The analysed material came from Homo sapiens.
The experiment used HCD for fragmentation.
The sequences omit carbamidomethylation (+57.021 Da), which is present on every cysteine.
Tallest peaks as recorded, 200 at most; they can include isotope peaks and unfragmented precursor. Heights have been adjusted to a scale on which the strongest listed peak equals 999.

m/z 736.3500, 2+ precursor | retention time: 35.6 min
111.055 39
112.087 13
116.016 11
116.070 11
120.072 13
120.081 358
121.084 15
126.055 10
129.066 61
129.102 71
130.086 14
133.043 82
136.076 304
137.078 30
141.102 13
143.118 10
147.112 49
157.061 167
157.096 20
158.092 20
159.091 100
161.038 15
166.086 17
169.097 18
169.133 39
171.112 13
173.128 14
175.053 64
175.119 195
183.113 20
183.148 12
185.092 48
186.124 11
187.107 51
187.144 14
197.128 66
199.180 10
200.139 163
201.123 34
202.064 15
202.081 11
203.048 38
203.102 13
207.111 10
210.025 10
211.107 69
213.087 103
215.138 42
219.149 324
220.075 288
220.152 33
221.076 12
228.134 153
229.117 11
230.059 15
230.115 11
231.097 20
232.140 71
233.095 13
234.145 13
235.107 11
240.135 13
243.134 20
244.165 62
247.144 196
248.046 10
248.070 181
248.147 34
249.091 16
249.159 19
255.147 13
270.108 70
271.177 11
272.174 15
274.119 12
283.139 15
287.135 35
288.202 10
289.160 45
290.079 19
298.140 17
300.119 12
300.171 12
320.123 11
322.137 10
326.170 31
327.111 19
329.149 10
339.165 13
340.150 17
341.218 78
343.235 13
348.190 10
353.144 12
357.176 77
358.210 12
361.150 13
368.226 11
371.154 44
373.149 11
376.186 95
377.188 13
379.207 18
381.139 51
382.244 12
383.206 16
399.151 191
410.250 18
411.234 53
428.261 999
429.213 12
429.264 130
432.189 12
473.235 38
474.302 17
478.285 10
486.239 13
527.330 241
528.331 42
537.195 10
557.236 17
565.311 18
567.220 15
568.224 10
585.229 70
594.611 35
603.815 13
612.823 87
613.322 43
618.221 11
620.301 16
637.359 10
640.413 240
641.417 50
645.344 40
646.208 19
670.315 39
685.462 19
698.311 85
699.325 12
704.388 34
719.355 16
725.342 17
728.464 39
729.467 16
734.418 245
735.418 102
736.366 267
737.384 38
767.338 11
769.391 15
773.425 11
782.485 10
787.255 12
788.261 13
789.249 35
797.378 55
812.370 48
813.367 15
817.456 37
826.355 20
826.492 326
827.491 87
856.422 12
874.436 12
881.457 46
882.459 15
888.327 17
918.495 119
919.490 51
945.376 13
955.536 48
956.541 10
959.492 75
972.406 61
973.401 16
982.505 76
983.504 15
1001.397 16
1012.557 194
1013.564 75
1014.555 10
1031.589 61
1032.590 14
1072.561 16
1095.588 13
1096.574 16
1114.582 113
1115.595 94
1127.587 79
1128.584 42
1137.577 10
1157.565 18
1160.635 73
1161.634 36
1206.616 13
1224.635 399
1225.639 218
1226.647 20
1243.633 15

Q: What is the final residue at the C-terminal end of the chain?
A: It is arginine (R).

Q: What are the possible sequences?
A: CSPDGEWLVPVGR
Assignment confidence: 90%

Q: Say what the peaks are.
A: 428.261 = y4; 1224.635 = y11; 826.492 = y7; 220.075 = a2; 527.330 = y5; 640.413 = y6; 1225.639 = y11 13C; 175.119 = y1; 1012.557 = y9; 399.151 = internal PDGE; 248.070 = b2; 429.264 = y4 13C; 213.087 = internal PD; 159.091 = imm W; 827.491 = y7 13C; 612.823 = y11 2+; 698.311 = internal PDGEWL; 133.043 = a1; 1127.587 = y10; 1013.564 = y9 13C; 232.140 = y2; 129.102 = internal VG-CO; 585.229 = internal PDGEW; 270.108 = internal PDG; 197.128 = internal VP; 411.234 = y4-NH3; 641.417 = y6 13C; 185.092 = internal SP; 955.536 = y8; 613.322 = y11 2+ 13C; 528.331 = y5 13C; 1128.584 = y10 13C; 169.133 = internal VP-CO; 158.092 = y1-NH3; 1226.647 = y11 13C2; 157.096 = internal VG; 327.111 = b3-H2O; 646.208 = b6; 410.250 = y4-H2O; 272.174 = internal WL-CO; 230.059 = b2-H2O; 945.376 = b8; 112.087 = imm R-NH3; 1206.616 = y11-H2O; 603.815 = y11-H2O 2+; 300.119 = internal SPD; 300.171 = internal WL; 221.076 = a2 13C; 429.213 = internal EWL; 373.149 = internal GEW; 618.221 = a6; 956.541 = y8 13C

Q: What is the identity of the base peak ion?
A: Identity of m/z 428.261: y4 - the last 4 residues (PVGR), charge 1+.

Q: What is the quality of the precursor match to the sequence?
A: The calculated m/z equals 736.3536; accordingly, the error equals -4.8 ppm.

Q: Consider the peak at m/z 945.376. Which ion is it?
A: The signal at m/z 945.376 is annotated b8: the first 8 residues (CSPDGEWL), charge 1+.

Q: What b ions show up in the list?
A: b2, b6 and b8.